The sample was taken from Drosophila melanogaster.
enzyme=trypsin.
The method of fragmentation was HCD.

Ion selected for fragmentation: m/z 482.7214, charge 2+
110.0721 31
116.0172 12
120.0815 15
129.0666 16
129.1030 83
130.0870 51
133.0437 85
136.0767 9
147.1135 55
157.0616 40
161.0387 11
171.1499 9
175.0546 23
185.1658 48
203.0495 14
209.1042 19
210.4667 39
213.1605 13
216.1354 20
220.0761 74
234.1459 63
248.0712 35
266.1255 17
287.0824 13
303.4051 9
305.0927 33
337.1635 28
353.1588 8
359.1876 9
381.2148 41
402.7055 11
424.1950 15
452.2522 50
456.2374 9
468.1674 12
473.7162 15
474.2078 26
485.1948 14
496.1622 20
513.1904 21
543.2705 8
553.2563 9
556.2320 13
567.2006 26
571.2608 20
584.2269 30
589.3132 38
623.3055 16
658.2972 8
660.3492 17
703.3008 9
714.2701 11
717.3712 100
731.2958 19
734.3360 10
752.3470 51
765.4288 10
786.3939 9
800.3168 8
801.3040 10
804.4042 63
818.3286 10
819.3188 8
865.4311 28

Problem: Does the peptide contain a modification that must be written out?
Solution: Yes - carbamidomethylation on C1.

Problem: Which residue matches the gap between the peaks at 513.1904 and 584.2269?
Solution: The observed gap, 71.0365, agrees with the residue mass of alanine (A), 71.0371.

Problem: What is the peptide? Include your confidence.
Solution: C[Carbamidomethyl]SGAHAFSK
P(correct): 99%
Also possible: none in contention

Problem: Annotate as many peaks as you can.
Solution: H immonium at 110.0721, F immonium at 120.0815, int. GA at 129.0666, y1-H2O at 129.1030, y1-NH3 at 130.0870, a1 at 133.0437, y1 at 147.1135, int. AH at 209.1042, y2-H2O at 216.1354, a2 at 220.0761, y2 at 234.1459, b2 at 248.0712, int. GAH at 266.1255, b3-H2O at 287.0824, b3 at 305.0927, int. GAHA at 337.1635, int. SGAH at 353.1588, y7²⁺ at 359.1876, y3 at 381.2148, y8²⁺ at 402.7055, y4 at 452.2522, p-H2O²⁺ at 473.7162, p-NH3²⁺ at 474.2078, a5 at 485.1948, b5 at 513.1904, a6 at 556.2320, b6 at 584.2269, y5 at 589.3132, y6 at 660.3492, a7 at 703.3008, y7 at 717.3712, b7 at 731.2958, y8-H2O at 786.3939, b8-H2O at 800.3168, y8 at 804.4042, b8 at 818.3286